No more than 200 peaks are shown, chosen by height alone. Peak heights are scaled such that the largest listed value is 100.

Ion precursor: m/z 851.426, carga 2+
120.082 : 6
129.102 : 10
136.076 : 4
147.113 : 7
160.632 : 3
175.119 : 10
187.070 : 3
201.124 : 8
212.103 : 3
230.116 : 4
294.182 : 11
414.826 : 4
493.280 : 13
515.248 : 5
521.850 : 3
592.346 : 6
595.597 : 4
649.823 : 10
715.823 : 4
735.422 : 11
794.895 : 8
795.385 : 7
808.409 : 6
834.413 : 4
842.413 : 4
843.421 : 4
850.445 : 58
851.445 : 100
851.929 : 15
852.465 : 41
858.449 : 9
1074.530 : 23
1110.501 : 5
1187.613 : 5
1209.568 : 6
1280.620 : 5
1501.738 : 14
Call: LSGEQLSEHEVAQFK, 99%
Modifications: none; Calculated monoisotopic mass: 1700.8370 Da; Cleavages seen: 10 of 14; Source protein: Uronate isomerase (uxaC, A0A7H8UCS0); Neutral mass: 1700.837 Da; Order not fixed by the main ion series: G3-Q5, S7-E8, H9-E10
Peak identities:
  147.113 y1
  294.182 y2
  493.280 y4
  592.346 y5
  858.449 y7
  1074.530 y9
  1187.613 y10
  1501.738 y13
  794.895 y14++
  201.124 b2
  515.248 b5
  1110.501 b10
  1209.568 b11
  1280.620 b12
  129.102 y1-H2O
  649.823 y11-NH3++
  842.413 precursor-H2O++
  187.070 internal GE
  120.082 immonium F

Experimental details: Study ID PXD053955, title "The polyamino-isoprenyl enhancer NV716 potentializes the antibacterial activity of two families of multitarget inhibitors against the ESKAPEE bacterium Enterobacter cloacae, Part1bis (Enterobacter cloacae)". Organism: Enterobacter cloacae. Recorded for this sample: strain: ATCC 23355; material: cell lysate; extract: streptavidin enrichment of click-labelled proteins. Digestion enzyme: trypsin. The mass spectrometer was Q Exactive Plus. Processing: isotope clusters collapsed and converted to charge 1; other peaks left as measured.